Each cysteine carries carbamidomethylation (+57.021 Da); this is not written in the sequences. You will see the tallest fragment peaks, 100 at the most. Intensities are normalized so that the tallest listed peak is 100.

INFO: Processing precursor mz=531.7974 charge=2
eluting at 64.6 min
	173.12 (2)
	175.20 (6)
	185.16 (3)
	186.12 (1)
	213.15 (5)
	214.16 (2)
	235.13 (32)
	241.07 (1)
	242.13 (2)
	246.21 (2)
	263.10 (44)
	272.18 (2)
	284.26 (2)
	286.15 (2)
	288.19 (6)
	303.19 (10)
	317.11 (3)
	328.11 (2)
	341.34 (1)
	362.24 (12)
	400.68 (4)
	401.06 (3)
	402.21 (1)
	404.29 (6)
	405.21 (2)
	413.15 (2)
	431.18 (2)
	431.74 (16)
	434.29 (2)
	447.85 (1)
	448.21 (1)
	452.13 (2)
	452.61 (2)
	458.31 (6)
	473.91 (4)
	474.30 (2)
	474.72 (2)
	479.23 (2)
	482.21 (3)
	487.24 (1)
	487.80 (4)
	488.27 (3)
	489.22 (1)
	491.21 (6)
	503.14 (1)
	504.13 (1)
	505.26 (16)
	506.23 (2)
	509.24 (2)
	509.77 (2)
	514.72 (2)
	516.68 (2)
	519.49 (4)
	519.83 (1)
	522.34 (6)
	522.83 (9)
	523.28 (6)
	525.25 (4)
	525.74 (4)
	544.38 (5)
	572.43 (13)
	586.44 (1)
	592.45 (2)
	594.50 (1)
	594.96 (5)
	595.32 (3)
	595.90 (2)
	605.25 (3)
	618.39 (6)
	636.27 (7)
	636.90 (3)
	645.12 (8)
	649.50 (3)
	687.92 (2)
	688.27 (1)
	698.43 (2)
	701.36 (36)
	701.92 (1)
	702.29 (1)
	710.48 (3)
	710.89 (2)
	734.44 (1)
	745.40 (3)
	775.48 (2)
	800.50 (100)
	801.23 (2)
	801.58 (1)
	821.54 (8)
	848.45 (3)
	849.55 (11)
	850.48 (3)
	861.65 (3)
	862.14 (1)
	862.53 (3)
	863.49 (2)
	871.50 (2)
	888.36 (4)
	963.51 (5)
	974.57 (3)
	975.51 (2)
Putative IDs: {"VYVENGLLR": "secure, 99%"}
Molecular formula: C48H79N13O14 | Theoretical neutral mass: 1061.5869 Da | Mass error: -6.3 ppm | Share of listed intensity explained: 51% | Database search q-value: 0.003
Identified fragments: {"y1": 175.20, "y2": 288.19, "y4": 458.31, "y5": 572.43, "y6": 701.36, "y7": 800.50, "y8": 963.51, "b2": 263.10, "b3": 362.24, "b4": 491.21, "b5": 605.25, "b7": 775.48, "a2": 235.13, "precursor-H2O²⁺": 522.83}

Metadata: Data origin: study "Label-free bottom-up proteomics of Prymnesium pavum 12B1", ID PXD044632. Sample origin: Prymnesium parvum. Bottom-up label-free proteomics of the haptophyte alga Prymnesium parvum strain 12B1, aimed at finding tryptic peptides that confirm expression of the putative giant PKZILLA polyketide synthase proteins. One cell pellet was digested and injected three times as technical replicates. Digestion: trypsin. The measurements used Orbitrap Fusion as the mass spectrometer and CID for fragmentation. Fragment m/z values are accurate only to about 0.5.